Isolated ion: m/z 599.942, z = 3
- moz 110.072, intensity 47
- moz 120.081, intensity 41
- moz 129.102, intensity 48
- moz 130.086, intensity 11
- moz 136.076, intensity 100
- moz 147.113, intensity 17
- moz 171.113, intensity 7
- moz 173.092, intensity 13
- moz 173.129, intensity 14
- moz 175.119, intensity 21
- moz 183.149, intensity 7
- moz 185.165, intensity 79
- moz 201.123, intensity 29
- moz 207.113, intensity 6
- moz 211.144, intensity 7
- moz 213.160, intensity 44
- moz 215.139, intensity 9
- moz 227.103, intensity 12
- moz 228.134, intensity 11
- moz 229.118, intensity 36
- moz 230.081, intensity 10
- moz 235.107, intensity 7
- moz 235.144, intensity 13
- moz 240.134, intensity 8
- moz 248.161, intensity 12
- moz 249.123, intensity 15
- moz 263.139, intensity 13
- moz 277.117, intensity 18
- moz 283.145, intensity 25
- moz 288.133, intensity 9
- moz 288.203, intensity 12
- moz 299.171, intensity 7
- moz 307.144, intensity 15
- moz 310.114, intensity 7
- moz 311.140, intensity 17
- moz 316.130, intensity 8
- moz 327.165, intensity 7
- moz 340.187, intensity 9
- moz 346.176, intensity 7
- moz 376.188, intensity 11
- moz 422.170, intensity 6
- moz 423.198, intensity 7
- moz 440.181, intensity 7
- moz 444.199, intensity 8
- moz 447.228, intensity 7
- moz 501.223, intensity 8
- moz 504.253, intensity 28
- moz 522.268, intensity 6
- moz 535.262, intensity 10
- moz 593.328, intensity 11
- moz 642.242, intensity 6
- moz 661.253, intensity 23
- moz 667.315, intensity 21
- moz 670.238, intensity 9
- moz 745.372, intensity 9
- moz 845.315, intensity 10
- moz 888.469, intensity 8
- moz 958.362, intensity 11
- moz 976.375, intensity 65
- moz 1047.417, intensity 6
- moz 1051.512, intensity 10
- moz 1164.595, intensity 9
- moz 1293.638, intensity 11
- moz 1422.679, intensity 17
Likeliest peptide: VLVEFYAPW(diox)C(cam)GHC(cam)K
Estimated probability: 90%
Mods: dioxidation on W9, carbamidomethylation on C10 and carbamidomethylation on C13; Formula: C82H116N20O22S2; Theoretical neutral mass: 1796.8014 Da; Explained intensity: 65%; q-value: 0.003; Neutral mass: 1796.804 Da
Marked peaks: 110.07 Imm-H, 120.08 Imm-F, 129.10 y_1-H2O, 130.09 y_1-NH3, 136.08 Imm-Y, 147.11 y_1, 185.17 a_2, 201.12 int VE-CO, 207.11 int YA-CO, 213.16 b_2, 229.12 int VE, 235.11 int YA, 249.12 int EF-CO, 277.12 int EF, 283.15 int FY-CO, 288.13 int PW(diox)-CO, 307.14 y_2, 311.14 int FY, 316.13 int PW(diox), 376.19 int VEF, 422.17 int EFY-H2O, 440.18 int EFY, 444.20 y_3, 501.22 y_4, 661.25 y_5, 670.24 int PW(diox)C(cam)GH, 976.38 y_7, 1047.42 y_8

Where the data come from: Species listed for the study: Spodoptera frugiperda and Trichoplusia ni. Recorded for this sample: strain: Sf21; material: cells; extract: tryptic peptides, high pH reversed-phase prefractionated; method: MaxQuant Andromeda peak list, HCD FTMS. The proteins were cleaved with trypsin. Fragments with a clear isotope pattern were recalculated as singly charged ions.